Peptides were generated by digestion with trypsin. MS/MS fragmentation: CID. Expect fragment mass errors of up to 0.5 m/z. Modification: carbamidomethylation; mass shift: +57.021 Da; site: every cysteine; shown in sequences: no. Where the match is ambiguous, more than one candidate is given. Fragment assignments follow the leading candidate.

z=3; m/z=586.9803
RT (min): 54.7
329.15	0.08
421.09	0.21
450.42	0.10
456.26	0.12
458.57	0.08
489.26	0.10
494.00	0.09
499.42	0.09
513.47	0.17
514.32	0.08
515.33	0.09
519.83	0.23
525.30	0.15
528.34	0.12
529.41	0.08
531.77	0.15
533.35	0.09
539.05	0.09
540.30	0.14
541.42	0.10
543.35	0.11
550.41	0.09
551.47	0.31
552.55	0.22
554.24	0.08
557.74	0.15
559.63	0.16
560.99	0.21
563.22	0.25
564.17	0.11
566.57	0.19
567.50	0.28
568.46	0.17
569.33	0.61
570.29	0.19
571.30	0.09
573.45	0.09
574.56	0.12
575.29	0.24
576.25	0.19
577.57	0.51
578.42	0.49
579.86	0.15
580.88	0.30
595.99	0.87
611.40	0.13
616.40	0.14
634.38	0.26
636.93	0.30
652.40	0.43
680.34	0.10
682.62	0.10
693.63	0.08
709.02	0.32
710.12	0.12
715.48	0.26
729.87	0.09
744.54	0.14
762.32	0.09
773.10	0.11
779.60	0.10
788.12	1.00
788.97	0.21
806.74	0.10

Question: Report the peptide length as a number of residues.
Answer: 17 residues in total.

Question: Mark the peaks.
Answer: 528.34 (y5), 762.32 (y7), 450.42 (y8²⁺), 531.77 (y9²⁺), 567.50 (y10²⁺), 595.99 (y11²⁺), 652.40 (y12²⁺), 744.54 (y14²⁺), 788.12 (y15²⁺), 456.26 (b5), 569.33 (b6), 499.42 (b10²⁺), 616.40 (b12²⁺), 709.02 (y13²⁺ or b14²⁺), 570.29 (b6 iso1)

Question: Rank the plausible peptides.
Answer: {"ALSALLGAYHYAGQPAR": "99%"}

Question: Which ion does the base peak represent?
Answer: The peak at m/z 788.12 is assigned to y15²⁺, which represents the last 15 residues (SALLGAYHYAGQPAR), charge 2+.